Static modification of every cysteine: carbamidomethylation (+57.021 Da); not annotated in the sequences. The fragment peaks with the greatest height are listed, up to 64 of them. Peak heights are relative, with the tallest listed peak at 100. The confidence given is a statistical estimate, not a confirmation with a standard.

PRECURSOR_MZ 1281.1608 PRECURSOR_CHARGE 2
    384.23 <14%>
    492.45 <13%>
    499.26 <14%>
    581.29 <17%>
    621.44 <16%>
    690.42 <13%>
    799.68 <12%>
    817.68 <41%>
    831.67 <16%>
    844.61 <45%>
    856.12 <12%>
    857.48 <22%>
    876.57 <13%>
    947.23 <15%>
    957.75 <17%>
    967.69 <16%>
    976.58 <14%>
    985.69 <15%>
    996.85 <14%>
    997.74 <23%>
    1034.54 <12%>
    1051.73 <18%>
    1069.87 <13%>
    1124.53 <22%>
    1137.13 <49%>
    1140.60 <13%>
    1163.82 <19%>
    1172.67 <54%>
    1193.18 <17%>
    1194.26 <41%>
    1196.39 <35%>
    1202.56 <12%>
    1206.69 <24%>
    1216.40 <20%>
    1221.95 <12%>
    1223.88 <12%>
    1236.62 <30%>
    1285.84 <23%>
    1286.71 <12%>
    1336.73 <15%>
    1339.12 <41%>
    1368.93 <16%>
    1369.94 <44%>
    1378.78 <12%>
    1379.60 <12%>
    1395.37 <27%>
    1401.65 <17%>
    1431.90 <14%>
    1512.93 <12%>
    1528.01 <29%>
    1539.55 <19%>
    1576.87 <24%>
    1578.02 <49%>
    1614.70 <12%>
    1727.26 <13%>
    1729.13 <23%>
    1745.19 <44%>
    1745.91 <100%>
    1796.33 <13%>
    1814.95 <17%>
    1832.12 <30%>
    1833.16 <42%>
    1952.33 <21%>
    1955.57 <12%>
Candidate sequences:
  DILGLFASPAPSAQPVDSLASSFASL, probability 45%
Interpreted peaks: 799.68 b8-H2O, 817.68 b8, 957.75 a10, 967.69 b10-H2O, 985.69 b10, 997.74 y10, 1368.93 b14, 1576.87 y16, 1745.19 y18, 1832.12 y19, 1833.16 y19 isotope

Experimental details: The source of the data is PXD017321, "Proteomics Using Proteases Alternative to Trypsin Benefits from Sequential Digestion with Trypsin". The sample is from Schizosaccharomyces pombe OY26. Experimental condition: strain: oy26; material: whole cell lysate; extract: in-gel digest with AspN. Protein digestion was performed with Asp-N. Which instrument and fragmentation? LTQ Orbitrap Elite and CID. Fragment tolerance: 0.5 m/z.